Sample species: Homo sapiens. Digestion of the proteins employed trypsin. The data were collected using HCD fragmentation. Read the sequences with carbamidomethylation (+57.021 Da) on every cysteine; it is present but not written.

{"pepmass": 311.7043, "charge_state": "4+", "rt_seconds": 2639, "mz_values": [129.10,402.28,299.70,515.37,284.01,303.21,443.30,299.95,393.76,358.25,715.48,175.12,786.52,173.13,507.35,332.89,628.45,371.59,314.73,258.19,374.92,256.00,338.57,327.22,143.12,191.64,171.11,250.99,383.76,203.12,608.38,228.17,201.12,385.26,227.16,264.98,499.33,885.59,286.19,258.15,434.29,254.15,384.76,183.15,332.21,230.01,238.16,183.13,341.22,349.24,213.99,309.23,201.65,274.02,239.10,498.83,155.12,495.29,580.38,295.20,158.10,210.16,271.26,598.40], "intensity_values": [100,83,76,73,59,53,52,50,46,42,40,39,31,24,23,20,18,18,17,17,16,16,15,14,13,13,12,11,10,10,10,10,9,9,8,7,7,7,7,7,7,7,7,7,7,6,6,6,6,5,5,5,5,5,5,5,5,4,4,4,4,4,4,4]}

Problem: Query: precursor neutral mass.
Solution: It comes to 1242.788 Da, via (m/z − 1.00728) × 4.

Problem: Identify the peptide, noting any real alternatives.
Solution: MVKVASLLVKR
Certainty: secure
Competing matches: none

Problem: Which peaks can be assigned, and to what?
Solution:
  143.12 int(VA-CO)
  171.11 int(VA)
  173.13 int(SL-CO)
  175.12 y1
  201.12 int(SL)
  201.65 y3++
  203.12 a2
  228.17 int(VK)
  258.15 int(VAS)
  258.19 y4++
  286.19 y2-NH3
  303.21 y2
  314.73 y5++
  338.57 y9+++
  349.24 y6-H2O++
  358.25 y6++
  371.59 y10+++
  384.76 y7-H2O++
  385.26 y3-NH3
  393.76 y7++
  402.28 y3
  434.29 y8-H2O++
  443.30 y8++
  498.83 y9-NH3++
  507.35 y9++
  515.37 y4
  628.45 y5
  715.48 y6
  786.52 y7
  885.59 y8

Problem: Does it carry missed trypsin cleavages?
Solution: The missed-cleavage count is 2, with no cut after K3 and K10.

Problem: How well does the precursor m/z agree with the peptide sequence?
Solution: The expected m/z is 311.7034, making the error +2.8 ppm.

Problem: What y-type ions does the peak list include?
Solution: y1, y2, y3, y4, y5, y6, y7, y8, y9 and y10.